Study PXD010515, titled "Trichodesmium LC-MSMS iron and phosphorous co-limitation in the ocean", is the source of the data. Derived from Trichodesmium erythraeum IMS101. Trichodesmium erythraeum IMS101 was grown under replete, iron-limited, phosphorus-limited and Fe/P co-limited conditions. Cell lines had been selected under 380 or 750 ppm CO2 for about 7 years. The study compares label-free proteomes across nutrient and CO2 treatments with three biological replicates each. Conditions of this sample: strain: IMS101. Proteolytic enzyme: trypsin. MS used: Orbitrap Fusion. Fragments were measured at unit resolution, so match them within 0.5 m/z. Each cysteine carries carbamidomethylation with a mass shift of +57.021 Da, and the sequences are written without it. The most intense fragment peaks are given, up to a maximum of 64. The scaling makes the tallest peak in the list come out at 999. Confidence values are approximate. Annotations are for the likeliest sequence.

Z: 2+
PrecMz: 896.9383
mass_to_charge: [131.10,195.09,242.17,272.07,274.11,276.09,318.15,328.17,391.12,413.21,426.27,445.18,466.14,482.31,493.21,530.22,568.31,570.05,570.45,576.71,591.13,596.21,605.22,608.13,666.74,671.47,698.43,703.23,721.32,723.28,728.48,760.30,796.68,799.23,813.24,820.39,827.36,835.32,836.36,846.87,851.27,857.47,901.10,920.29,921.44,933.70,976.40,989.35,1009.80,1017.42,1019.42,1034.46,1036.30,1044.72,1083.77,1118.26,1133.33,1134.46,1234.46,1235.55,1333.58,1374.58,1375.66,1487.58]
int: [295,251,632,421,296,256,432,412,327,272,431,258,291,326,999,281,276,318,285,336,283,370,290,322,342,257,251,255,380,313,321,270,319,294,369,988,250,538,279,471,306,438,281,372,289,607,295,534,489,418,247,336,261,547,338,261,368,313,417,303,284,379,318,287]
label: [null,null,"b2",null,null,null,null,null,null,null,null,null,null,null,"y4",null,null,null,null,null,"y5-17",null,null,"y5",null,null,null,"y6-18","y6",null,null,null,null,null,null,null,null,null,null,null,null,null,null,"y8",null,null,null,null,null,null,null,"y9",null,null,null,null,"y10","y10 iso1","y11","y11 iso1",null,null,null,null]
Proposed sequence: LQLGM[Oxidation]TVNAQIDGTCR
How sure: high, 99%
Precursor mass error: +0.7 ppm; Cleavages seen: 8 of 15; Organism: Trichodesmium erythraeum